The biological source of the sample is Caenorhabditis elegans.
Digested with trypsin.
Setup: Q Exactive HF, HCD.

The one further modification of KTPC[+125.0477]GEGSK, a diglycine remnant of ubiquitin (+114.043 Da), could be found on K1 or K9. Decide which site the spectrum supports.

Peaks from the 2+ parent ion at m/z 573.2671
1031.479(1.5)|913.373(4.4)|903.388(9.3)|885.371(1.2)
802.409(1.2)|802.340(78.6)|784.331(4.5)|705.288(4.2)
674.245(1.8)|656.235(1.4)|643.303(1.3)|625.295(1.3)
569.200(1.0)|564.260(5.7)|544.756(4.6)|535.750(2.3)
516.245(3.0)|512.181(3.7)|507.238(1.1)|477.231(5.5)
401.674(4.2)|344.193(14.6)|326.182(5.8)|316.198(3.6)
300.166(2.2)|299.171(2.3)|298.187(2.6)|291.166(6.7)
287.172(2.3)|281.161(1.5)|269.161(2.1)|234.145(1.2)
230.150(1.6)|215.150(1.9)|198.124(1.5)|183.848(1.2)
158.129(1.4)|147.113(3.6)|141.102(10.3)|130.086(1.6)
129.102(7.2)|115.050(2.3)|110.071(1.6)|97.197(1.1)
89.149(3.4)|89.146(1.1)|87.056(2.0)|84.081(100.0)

The modified residue is K1: K[+114.0429]TPC[+125.0477]GEGSK. Localization to K1 is in line with b2 at 344.193, y7 at 802.340 and y8 at 903.388; localization to K9 is not.

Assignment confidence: 99%
Ion assignments:
imm. K-NH3 84.081
y1-H2O 129.102
y1-NH3 130.086
y1 147.113
a1 215.150
y2 234.145
y3 291.166
a2 316.198
b2-H2O 326.182
b2 344.193
y7++ 401.674
y5 477.231
internal-PC[+125.0477]GE 512.181
precursor-H2O++ 564.260
internal-PC[+125.0477]GEG 569.200
internal-PC[+125.0477]GEGS 656.235
y6 705.288
y7-H2O 784.331
y7 802.340
y8-H2O 885.371
y8 903.388